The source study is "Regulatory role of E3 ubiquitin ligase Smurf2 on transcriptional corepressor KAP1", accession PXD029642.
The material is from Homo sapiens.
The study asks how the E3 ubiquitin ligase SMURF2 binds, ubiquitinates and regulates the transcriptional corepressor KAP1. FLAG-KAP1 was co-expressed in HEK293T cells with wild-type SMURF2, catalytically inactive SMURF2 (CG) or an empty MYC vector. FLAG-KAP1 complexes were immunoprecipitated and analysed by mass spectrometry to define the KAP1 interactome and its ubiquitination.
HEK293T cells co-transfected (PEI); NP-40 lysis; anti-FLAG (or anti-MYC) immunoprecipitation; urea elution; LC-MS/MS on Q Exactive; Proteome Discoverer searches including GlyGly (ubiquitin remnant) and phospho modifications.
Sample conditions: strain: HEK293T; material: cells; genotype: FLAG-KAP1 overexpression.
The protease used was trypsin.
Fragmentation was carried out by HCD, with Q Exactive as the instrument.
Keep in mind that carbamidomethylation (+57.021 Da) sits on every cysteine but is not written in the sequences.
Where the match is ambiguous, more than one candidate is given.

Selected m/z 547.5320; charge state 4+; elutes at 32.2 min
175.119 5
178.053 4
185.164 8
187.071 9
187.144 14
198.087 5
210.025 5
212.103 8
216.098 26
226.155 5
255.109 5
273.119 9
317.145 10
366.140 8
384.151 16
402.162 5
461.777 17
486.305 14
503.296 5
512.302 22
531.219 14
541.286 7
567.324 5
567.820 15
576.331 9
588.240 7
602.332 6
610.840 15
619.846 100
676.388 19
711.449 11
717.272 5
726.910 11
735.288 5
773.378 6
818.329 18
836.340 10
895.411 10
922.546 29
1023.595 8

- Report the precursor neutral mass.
  Multiplying (m/z − 1.00728) by 4 gives a neutral mass of 2186.099 Da.

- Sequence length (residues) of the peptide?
  Residues: 20.

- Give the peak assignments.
  y4 486.305, y6 +PK 711.449, y8 +PN 922.546, y8^2 461.777, y9 +T 1023.595, y9^2 512.302, y10^2 +Q 576.331, y11^2 +S 619.846, y12^2 +I 676.388, y13^2 +T 726.910, b2 +EG 187.071, b4 +SQ 402.162, b7 +FGE 735.288, b8 +T 836.340, y9-H2O^2 503.296, y10-H2O^2 567.324, y10-NH3^2 567.820, y11-H2O^2 610.840, b4-H2O 384.151, b5-H2O 531.219, b6-H2O 588.240, b8-H2O 818.329, int. SQ-H2O 198.087, int. PN 212.103, int. SQ 216.098, int. PK 226.155, int. GSQ-H2O 255.109, int. GSQ 273.119, int. SQT 317.145

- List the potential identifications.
  EGSQFGETISQTPNPKPNKK
P(correct): 99%

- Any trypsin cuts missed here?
  The sequence shows 1: after K19.

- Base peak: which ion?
  m/z: 619.846 | Ion: y11^2 | Description: the last 11 residues (SQTPNPKPNKK), charge 2+